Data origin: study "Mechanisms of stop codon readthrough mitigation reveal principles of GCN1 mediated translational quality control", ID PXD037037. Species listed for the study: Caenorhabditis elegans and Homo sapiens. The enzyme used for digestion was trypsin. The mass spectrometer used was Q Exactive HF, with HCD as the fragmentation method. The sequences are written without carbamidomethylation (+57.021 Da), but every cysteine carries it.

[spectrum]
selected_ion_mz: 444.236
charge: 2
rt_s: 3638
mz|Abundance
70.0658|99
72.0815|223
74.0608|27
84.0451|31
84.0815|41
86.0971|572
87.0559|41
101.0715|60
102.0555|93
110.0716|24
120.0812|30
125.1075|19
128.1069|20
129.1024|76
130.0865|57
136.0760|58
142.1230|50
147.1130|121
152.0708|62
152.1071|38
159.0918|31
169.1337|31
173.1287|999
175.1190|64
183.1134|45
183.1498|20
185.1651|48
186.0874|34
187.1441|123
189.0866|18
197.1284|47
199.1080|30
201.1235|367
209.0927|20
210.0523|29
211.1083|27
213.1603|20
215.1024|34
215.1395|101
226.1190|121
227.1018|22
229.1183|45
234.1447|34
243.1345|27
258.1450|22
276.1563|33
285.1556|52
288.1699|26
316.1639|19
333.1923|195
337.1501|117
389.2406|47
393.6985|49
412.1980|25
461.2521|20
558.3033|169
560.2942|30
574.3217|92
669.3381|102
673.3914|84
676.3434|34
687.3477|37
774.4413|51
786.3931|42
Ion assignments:
| m/z | ion |
|---|---|
| 70.07 | imm(P) |
| 84.05 | imm(E-H2O) |
| 84.08 | imm(K-NH3) |
| 86.10 | imm(L/I) |
| 101.07 | imm(Q) |
| 102.06 | imm(E) |
| 129.10 | y(1)-H2O+ |
| 130.09 | y(1)-NH3+ |
| 147.11 | y(1)+ |
| 159.09 | imm(W) |
| 173.13 | a(2)+ |
| 183.11 | b(2)-H2O+ |
| 199.11 | internal EP-CO |
| 201.12 | b(2)+ |
| 209.09 | internal EP-H2O |
| 215.14 | internal LE-CO |
| 226.12 | internal PQ |
| 227.10 | internal EP |
| 243.13 | internal LE |
| 316.16 | y(2)-NH3+ |
| 333.19 | y(2)+ |
| 412.20 | internal PQW |
| 461.25 | y(3)+ |
| 558.30 | y(4)+ |
| 669.34 | y(5)-H2O+ |
| 687.35 | y(5)+ |
Possible sequences:
* SLEPQWK | 0.99
Modifications: none | Monoisotopic mass: 886.4549 Da | Explained intensity: 65% | Bonds covered: 5 of 6 | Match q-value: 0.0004 | Protein: Protein disulfide-isomerase A6 homolog (pdi-6, Q11067) | Residues: 199-205 | Order not shown by the fragments: S1-L2